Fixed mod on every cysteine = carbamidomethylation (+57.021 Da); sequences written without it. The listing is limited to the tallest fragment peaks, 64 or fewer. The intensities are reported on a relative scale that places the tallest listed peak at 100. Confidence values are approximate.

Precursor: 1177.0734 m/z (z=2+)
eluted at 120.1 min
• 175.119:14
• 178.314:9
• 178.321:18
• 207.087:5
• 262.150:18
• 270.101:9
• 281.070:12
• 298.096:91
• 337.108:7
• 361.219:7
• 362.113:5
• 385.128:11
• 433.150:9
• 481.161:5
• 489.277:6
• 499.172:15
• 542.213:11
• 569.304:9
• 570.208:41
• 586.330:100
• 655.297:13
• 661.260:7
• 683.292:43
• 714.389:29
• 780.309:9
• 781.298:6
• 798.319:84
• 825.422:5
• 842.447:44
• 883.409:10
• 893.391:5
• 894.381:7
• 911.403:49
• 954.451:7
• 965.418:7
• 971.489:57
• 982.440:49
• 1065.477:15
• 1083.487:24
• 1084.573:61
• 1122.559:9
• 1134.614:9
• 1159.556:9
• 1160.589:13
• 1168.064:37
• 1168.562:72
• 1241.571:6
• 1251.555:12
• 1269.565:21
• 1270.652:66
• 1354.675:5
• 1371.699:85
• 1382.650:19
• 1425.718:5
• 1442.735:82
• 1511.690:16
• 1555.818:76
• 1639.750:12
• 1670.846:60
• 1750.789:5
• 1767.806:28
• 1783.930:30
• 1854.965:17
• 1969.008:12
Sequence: HCSNALDLATWLEQQPQVSR
Confidence: confident
Calculated mass: 2352.1281 Da
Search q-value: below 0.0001
Measured neutral mass: 2352.132 Da
Order taken from the database: H1-C2
What each peak is:
y1	175.119
y2	262.150
y3	361.219
y4	489.277
y5	586.330
y6	714.389
y7	842.447
y8	971.489
y9	1084.573
y10	1270.652
y11	1371.699
y12	1442.735
y13	1555.818
y14	1670.846
y15	1783.930
y16	1854.965
y17	1969.008
b2	298.096
b3	385.128
b4	499.172
b5	570.208
b6	683.292
b7	798.319
b8	911.403
b9	982.440
b10	1083.487
b11	1269.565
b12	1382.650
b13	1511.690
b14	1639.750
b15	1767.806
y5-NH3	569.304
y7-NH3	825.422
y11-NH3	1354.675
y12-NH3	1425.718
b4-H2O	481.161
b7-H2O	780.309
b7-NH3	781.298
b8-H2O	893.391
b8-NH3	894.381
b9-NH3	965.418
b10-H2O	1065.477
b11-H2O	1251.555
b15-NH3	1750.789
a2	270.101
a5	542.213
a6	655.297
a8	883.409
a9	954.451
a11	1241.571
precursor-H2O++	1168.064
precursor-NH3++	1168.562
int(CSN)	362.113
int(CSNA)	433.150

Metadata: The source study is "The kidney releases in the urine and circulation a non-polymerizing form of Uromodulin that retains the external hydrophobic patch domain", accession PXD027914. Experimental condition: organism: Homo sapiens; method: Orbitrap Fusion Lumos, trypsin digest, EThcD. Digestion: trypsin. Note that fragmentation was by HCD.